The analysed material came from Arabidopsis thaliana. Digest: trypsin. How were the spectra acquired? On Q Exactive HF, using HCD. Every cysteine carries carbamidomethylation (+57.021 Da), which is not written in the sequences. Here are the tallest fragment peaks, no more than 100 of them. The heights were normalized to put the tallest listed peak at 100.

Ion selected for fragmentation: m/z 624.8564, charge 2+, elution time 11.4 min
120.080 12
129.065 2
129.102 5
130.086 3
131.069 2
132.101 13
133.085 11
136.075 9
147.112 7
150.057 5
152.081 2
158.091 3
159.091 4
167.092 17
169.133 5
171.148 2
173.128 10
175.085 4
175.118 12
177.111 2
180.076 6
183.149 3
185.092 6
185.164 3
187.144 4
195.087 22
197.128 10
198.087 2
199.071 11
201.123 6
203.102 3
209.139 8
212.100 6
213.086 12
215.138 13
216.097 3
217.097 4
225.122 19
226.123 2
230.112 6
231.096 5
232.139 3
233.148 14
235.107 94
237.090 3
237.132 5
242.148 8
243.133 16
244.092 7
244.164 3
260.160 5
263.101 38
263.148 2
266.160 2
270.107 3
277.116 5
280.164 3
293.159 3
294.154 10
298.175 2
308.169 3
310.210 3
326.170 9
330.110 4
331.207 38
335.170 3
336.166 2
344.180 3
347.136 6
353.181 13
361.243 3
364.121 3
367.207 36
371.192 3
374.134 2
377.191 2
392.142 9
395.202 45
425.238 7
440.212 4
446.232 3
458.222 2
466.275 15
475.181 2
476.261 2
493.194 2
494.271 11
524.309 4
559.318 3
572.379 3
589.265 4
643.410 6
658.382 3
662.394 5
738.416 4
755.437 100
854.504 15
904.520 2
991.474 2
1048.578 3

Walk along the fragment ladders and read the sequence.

Precursor (2+) at m/z 624.8564: neutral mass 1247.698 Da.

y-ion series, C-terminus onward, starting at 19.018 (water plus a proton):
y1 175.118: +156.100 = R
y2 232.139: +57.021 = G
y3 331.207: +99.068 = V
y4 446.232: +115.025 = D
y5 559.318: +113.086 = L/I
y6 658.382: +99.064 = V
y7 755.437: +97.055 = P
y8 854.504: +99.067 = V
y10 1048.578: +194.074 = tentatively G + H, order unknown
Mass difference, last y ion to MH+: 200.13 = tentatively L/I + S, or T + V, order unknown

b ladder, starting at 1.007 for a proton, read from the N-terminus:
b2 201.123: +200.116 = tentatively L/I + S, or T + V, order unknown
b4 395.202: +194.079 = tentatively G + H, order unknown
b5 494.271: +99.069 = V

The steps fix [200.116 Da][194.079 Da]VPVLDVGR, where a mass stands for residues that they leave open. Each L may be isoleucine.

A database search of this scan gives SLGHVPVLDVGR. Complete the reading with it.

- SL: calculated 200.116, observed 200.116
- GH: calculated 194.080, observed 194.079
The peptide's calculated mass is 1247.699 Da.

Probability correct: 99%
Fragment ions: 755.437 is y7, 395.202 is b4, 331.207 is y3, 367.207 is a4, 854.504 is y8, 466.275 is a5, 175.118 is y1, 494.271 is b5, 294.154 is int GHV, 173.128 is a2, 425.238 is int PVLD, 201.123 is b2, 738.416 is y7-NH3, 524.309 is int PVLDV, 446.232 is y4, 1048.578 is y10, 232.139 is y2, 308.169 is int LGH, 310.210 is int PVL, 158.091 is y1-NH3, 658.382 is y6, 559.318 is y5, 476.261 is b5-H2O, 377.191 is b4-H2O